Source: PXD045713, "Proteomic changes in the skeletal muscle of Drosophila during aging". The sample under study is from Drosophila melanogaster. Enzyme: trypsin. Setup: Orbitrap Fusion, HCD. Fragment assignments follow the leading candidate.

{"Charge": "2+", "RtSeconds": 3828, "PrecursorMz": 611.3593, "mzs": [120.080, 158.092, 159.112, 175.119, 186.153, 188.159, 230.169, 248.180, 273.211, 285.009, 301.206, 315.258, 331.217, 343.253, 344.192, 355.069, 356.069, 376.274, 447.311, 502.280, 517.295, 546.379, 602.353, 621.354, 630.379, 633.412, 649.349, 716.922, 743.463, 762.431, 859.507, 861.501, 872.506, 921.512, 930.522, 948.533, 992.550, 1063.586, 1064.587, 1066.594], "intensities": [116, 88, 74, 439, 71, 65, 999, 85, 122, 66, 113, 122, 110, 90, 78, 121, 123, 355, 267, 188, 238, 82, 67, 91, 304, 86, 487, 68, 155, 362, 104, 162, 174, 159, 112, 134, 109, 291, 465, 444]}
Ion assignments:
- 175.119: y1
- 921.512: y8
- 301.206: b1
- 502.280: b3
- 649.349: b4
- 762.431: b5
- 861.501: b6
- 948.533: b7
- 158.092: y1-NH3
- 344.192: y3-NH3
- 930.522: b7-H2O
- 273.211: a1
- 621.354: a4
- 602.353: precursor-H2O^2
- 120.080: imm(F)
- 230.169: intact tag
Peptide call: [TMT6plex]-ASNFLVSVR (99%)
Backbone bonds with an ion: 7 of 8; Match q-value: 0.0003; Protein's organism: Drosophila melanogaster; Precursor neutral mass: 1220.704 Da; Order not fixed by the main ion series: S2-N3